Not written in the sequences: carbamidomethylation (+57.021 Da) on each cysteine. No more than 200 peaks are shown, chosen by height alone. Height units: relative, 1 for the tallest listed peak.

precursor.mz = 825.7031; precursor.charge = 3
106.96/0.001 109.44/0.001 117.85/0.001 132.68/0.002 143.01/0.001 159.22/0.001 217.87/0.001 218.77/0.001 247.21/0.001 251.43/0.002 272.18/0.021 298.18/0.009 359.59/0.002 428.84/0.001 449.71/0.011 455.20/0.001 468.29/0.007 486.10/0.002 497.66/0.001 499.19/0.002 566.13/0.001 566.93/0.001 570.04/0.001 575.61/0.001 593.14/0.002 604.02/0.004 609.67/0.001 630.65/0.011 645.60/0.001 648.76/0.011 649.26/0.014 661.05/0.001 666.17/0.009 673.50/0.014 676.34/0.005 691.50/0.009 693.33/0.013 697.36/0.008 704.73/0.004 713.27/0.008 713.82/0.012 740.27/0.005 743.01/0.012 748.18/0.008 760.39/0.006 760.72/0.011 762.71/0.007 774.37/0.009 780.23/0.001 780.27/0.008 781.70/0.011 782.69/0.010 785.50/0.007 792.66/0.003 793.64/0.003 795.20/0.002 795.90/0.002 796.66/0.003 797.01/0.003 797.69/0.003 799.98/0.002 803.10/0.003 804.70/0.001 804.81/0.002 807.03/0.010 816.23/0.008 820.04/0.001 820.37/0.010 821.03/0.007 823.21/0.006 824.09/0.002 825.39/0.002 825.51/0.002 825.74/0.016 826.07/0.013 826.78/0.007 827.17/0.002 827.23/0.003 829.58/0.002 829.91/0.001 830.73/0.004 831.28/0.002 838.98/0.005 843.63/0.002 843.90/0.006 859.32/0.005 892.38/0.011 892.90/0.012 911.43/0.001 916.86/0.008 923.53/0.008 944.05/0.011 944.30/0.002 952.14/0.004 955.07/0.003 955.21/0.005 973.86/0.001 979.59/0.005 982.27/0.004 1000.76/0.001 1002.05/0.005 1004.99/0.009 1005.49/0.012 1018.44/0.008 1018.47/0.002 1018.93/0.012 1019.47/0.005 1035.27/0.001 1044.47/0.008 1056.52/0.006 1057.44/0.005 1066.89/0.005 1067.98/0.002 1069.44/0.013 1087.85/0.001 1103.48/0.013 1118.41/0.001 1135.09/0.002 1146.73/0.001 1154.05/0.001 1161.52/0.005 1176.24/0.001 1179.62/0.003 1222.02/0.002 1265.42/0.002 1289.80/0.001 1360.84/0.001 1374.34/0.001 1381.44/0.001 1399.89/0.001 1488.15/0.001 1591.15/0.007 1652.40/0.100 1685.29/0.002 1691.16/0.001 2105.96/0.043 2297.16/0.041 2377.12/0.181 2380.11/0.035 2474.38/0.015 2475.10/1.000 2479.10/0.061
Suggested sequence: GPALTPIRDEEWGGHS[Phospho]PRS[Phospho]PR 50%
Measured neutral mass: 2474.087 Da
Labelled peaks:
mz,ion
272.18,y2
449.71,y7-98^2
648.76,y10^2
649.26,y10^2 13C
713.27,y11^2
859.32,y6
892.38,b16^2
1018.44,y16^2
1018.93,y16^2 13C
1179.62,b11
2105.96,b19-98
2475.10,precursor

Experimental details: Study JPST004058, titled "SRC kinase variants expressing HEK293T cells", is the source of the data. Sample from Homo sapiens. Recorded for this sample: strain: HEK293T; material: cell lysate; extract: TiO2 phosphopeptide enrichment. Proteins were digested with trypsin.